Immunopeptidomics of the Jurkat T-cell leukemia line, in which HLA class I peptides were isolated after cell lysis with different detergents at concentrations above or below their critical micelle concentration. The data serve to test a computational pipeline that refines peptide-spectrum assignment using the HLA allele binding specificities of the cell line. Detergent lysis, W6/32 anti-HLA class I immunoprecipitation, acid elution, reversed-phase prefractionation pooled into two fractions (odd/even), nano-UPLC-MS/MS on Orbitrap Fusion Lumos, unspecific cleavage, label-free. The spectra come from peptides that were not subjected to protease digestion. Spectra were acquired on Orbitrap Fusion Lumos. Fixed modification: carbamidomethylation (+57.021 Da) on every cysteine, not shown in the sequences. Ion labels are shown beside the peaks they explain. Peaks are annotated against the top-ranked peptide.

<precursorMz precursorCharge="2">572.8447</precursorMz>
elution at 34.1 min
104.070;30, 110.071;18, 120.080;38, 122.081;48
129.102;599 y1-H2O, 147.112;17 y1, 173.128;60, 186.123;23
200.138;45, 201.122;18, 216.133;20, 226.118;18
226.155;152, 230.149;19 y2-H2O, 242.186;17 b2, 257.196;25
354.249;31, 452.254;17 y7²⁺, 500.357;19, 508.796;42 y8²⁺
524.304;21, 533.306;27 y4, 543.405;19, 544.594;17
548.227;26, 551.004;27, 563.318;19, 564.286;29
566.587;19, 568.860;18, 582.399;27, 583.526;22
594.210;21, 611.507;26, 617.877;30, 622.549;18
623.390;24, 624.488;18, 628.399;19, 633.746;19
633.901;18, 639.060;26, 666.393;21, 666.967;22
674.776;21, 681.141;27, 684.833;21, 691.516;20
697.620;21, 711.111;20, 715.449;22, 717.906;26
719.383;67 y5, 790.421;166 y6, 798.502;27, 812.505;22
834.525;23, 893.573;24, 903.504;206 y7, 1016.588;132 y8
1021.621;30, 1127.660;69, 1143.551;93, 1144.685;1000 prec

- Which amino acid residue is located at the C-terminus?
  K, lysine.

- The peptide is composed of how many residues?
  Length: 9 residues.

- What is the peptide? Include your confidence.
  KLIAWERTK - very high, 99%

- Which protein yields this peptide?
  Serine/threonine-protein kinase RIO2 (RIOK2, Q9BVS4), residues 60 to 68.

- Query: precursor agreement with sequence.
  From the calculated m/z, 572.8455, an error of -1.4 ppm follows.